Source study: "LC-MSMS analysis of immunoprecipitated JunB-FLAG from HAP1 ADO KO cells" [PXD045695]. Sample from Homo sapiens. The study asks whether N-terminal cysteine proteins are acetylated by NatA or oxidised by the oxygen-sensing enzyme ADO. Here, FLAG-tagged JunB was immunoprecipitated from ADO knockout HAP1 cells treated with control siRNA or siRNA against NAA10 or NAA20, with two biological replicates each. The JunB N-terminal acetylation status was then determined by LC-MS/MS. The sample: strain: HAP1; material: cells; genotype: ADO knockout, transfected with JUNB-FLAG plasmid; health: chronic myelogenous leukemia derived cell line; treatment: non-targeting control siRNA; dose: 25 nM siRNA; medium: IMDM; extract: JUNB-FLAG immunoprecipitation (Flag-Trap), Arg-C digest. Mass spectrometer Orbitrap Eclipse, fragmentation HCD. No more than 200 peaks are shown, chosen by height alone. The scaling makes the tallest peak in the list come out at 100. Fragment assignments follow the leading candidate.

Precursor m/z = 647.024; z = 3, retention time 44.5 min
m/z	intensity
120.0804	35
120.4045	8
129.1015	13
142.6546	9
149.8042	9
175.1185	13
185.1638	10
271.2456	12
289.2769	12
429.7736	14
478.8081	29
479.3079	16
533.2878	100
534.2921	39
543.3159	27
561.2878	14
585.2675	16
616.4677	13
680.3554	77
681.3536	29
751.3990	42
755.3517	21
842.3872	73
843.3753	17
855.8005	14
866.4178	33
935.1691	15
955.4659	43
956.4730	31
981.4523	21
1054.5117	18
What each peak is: 175.1185 (y1 +R), 755.3517 (y7), 842.3872 (y8 +S), 955.4659 (y9 +L), 120.0804 (imm(F)), 956.4730 (y9 M+1)
Peptide: RPLYKNIVLSGGSTMFR
Confidence: 90%
Other contenders: nothing close
Elemental formula: C87H143N25O23S
Share of listed intensity explained: 26%
From protein: Actin-related protein 3 (ACTR3, P61158)
Location: 313-329
Species: Homo sapiens